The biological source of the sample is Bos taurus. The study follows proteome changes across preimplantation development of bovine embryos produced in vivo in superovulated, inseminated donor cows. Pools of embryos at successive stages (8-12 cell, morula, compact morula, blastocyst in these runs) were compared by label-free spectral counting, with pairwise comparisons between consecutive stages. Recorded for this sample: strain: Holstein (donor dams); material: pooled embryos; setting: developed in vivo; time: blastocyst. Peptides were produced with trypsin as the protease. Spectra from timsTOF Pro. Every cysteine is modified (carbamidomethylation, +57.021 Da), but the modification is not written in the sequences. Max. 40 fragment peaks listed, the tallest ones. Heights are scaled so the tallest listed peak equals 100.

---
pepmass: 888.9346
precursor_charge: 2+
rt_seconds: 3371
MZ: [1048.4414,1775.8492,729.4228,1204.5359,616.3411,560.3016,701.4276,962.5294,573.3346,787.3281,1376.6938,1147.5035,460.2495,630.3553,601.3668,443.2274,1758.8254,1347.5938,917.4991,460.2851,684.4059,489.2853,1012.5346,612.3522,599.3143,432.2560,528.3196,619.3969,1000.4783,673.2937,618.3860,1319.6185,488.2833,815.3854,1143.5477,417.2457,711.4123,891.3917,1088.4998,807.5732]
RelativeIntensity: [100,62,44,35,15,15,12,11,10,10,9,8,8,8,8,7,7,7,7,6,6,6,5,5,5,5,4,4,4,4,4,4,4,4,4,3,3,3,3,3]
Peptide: LQAFLGVPGEGQGCTSR
Confidence: 90%
Modified residues: only the fixed ones
Monoisotopic mass: 1775.8625 Da
Error: -4.4 ppm
Intensity explained: 54%
Cleavages seen: 5 of 16
Measured neutral mass: 1775.855 Da
Peak annotations:
internal-FLGV: 417.2457
a4: 432.2560
b4-NH3: 443.2274
b4: 460.2495
b5: 573.3346
b6-H2O: 612.3522
b6: 630.3553
a7: 701.4276
b7-H2O: 711.4123
b7: 729.4228
b10: 1012.5346
y10: 1048.4414
y11: 1147.5035
y12: 1204.5359